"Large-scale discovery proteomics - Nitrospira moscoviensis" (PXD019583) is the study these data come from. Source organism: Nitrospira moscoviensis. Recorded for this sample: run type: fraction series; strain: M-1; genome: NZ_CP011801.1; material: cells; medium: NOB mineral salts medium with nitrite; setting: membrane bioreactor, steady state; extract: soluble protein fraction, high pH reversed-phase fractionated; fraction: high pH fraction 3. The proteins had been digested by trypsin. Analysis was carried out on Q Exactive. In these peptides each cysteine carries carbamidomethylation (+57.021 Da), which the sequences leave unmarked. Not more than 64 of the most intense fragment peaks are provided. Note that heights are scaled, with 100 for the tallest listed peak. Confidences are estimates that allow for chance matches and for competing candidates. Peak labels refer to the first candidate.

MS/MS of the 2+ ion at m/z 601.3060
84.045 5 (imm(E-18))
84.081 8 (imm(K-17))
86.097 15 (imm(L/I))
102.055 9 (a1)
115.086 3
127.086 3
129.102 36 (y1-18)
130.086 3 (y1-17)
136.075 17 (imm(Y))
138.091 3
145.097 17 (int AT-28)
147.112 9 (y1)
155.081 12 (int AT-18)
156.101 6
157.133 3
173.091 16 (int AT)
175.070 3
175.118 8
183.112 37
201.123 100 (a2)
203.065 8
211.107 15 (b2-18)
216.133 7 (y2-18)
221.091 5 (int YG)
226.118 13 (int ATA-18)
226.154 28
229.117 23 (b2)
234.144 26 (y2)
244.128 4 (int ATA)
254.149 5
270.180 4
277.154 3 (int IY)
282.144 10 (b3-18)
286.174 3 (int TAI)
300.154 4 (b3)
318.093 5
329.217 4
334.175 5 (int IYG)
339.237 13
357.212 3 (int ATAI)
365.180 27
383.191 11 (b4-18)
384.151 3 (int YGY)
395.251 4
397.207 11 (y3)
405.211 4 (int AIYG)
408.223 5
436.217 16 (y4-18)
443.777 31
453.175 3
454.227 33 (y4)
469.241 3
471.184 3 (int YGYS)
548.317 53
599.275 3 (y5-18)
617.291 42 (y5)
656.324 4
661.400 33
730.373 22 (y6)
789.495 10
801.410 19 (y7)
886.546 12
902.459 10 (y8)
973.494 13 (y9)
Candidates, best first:
1. EVATAIYGYSK | 0.99
Modified residues: none | Formula: C55H84N12O18 | Calculated monoisotopic mass: 1200.6027 Da | Share of listed intensity explained: 64% | Bonds covered: 9 of 10 | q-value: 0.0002 | Organism: Nitrospira moscoviensis | Neutral mass: 1200.597 Da